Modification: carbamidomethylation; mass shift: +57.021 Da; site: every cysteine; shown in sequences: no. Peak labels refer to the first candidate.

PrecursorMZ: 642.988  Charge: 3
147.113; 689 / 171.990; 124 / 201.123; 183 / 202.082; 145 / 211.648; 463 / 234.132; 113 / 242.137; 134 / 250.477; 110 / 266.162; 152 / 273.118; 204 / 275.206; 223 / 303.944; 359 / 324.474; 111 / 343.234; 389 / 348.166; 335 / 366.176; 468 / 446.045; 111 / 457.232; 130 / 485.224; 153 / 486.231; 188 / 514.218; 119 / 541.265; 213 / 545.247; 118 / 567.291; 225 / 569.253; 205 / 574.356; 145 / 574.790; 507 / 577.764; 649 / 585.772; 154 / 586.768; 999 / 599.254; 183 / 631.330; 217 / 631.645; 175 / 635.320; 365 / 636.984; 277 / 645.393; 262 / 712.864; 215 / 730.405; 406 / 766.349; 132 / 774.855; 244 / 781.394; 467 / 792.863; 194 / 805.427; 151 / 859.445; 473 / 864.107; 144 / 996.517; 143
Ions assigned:
147.113  y1
859.445  y8
366.176  b3
781.394  y13^2
730.405  y7
343.234  y3
348.166  b3-18
636.984  precursor-18^3
631.330  b5
712.864  y12^2
792.863  b13^2
201.123  a2
485.224  b4-18
996.517  y9
Matches:
1. EVHHKNWHEVNSSPVK (0.99)
Mods: none
Molecular formula: C85H127N27O25
Intensity explained: 38%
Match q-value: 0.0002
Protein's organism: Mus musculus

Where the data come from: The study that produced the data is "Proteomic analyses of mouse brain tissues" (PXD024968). The sample comes from Mus musculus. Proteins were subjected to digestion with trypsin. For these measurements the instrument was Q Exactive HF and fragmentation was done by HCD.